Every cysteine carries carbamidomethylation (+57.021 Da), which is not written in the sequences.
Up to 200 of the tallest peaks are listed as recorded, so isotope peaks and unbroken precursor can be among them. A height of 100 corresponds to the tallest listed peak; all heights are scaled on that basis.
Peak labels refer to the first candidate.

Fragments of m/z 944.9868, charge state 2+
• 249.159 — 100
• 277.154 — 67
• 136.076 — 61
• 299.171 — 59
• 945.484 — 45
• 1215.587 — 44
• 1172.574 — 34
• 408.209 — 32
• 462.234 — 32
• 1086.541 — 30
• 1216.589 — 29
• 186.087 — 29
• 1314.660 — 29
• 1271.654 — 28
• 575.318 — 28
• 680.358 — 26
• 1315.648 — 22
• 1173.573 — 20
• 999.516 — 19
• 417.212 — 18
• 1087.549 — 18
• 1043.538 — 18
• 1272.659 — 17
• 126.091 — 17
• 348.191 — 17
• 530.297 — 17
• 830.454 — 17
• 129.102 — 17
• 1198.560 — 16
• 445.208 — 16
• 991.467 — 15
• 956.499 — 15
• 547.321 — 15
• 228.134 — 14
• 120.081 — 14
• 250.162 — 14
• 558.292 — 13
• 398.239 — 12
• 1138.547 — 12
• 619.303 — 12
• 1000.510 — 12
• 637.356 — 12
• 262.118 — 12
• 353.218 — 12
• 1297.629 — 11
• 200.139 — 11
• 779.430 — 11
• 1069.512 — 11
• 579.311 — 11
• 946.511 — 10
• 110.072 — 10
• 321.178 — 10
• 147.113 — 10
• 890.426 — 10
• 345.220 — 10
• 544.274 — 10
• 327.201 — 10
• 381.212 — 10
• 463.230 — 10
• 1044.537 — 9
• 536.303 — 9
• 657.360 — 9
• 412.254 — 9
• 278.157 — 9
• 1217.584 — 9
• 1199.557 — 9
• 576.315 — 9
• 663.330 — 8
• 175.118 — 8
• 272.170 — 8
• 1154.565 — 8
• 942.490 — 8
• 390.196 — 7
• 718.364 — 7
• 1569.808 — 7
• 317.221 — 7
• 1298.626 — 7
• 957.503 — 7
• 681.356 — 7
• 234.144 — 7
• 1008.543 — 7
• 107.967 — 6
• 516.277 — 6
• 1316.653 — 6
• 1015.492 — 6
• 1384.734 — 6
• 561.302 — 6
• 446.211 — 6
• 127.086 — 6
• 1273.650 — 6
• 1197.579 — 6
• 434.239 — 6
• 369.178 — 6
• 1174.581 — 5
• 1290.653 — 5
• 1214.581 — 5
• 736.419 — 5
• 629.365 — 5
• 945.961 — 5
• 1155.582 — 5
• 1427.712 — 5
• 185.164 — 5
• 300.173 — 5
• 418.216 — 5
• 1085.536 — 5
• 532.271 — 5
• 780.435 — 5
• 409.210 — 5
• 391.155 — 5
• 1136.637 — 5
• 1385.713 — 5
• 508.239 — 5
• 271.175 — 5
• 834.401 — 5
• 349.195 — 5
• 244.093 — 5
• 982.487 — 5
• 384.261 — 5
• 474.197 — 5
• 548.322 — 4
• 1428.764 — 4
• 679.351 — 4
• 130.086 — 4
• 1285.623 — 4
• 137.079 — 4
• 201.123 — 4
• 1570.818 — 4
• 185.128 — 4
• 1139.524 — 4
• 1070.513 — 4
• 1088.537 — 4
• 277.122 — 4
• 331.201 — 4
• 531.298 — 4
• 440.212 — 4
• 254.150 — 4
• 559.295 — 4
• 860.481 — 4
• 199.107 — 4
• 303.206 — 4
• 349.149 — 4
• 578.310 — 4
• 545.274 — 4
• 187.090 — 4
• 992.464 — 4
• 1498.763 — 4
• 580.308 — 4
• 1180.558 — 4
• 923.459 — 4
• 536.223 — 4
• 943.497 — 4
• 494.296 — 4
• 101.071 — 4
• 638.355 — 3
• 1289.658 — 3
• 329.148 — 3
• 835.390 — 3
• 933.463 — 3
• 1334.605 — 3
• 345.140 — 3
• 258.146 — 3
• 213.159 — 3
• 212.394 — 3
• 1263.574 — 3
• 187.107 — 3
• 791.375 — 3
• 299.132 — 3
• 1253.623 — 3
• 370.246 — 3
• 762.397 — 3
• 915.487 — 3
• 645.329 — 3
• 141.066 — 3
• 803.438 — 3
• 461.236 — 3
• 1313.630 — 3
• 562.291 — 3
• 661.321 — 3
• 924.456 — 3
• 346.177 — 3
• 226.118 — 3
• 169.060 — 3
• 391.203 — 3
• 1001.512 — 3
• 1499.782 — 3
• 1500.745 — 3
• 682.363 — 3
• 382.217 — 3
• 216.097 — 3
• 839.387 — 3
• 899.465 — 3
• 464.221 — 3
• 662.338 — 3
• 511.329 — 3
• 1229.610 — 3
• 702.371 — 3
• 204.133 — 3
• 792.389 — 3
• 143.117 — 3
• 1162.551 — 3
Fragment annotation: y1 +K at 147.113, y2 +S at 234.144, y3 +S at 321.178, y4 +S at 408.209, y5 +K[Carbamyl] at 579.311, y6 +T at 680.358, y7 +V at 779.430, y8 +Y at 942.490, y9 +G at 999.516, y10 +S at 1086.541, y11 +E at 1215.587, y12 +V at 1314.660, b2 +YI at 277.154, b3 +A at 348.191, b4 +N at 462.234, b5 +L at 575.318, b7 +VE at 803.438, y1-H2O at 129.102, y1-NH3 at 130.086, y4-H2O at 390.196, y5-H2O at 561.302, y5-NH3 at 562.291, y6-H2O at 662.338, y6-NH3 at 663.330, y7-NH3 at 762.397, y8-NH3 2+ at 463.230, y9-NH3 at 982.487, y10-NH3 at 1069.512, y11-H2O at 1197.579, y11-NH3 at 1198.560, y12-NH3 at 1297.629, b4-NH3 at 445.208, b5-NH3 at 558.292, b6-NH3 at 657.360, a2 at 249.159, a4 at 434.239, a5 at 547.321, internal IA at 185.128, internal LV-CO at 185.164, internal AN at 186.087, internal NL-CO at 200.139, internal VT at 201.123, internal LV at 213.159, internal NL at 228.134, internal IAN at 299.171, internal NLV at 327.201, internal ANLV at 398.239, internal IANL at 412.254, imm(Y) at 136.076, imm(Y) M+1 at 137.079, internal AN M+1 at 187.090, a2 M+1 at 250.162, b2 M+1 at 278.157, internal IAN M+1 at 300.173, b3 M+1 at 349.195, y4-H2O M+1 at 391.203, y4 M+1 at 409.210, b4-NH3 M+1 at 446.211, a5 M+1 at 548.322, b5-NH3 M+1 at 559.295, y6 M+1 at 681.356, y6 M+2 at 682.363, y7 M+1 at 780.435, y8 M+1 at 943.497, y10-NH3 M+1 at 1070.513, y10 M+1 at 1087.549, y11-NH3 M+1 at 1199.557, y11 M+1 at 1216.589, y11 M+2 at 1217.584, y12-NH3 M+1 at 1298.626
Shortlist:
  YIANLVESGYVTK[Carbamyl]SSSK (90%)
Calculated monoisotopic mass: 1887.9578 Da | Precursor mass error: +0.7 ppm | From protein: WXG100 family type VII secretion target (SCO4509, Q9L0T5) | Protein's organism: Streptomyces coelicolor | Order not fixed by the main ion series: Y1-I2

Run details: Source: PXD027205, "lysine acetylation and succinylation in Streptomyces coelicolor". The origin of the sample is Streptomyces coelicolor. Recorded for this sample: strain: M145; material: mycelium cells; medium: TSB with 50 mM glucose; time: log phase, 2 days. The digestion used trypsin. MS instrument: Q Exactive HF-X | fragmentation: HCD.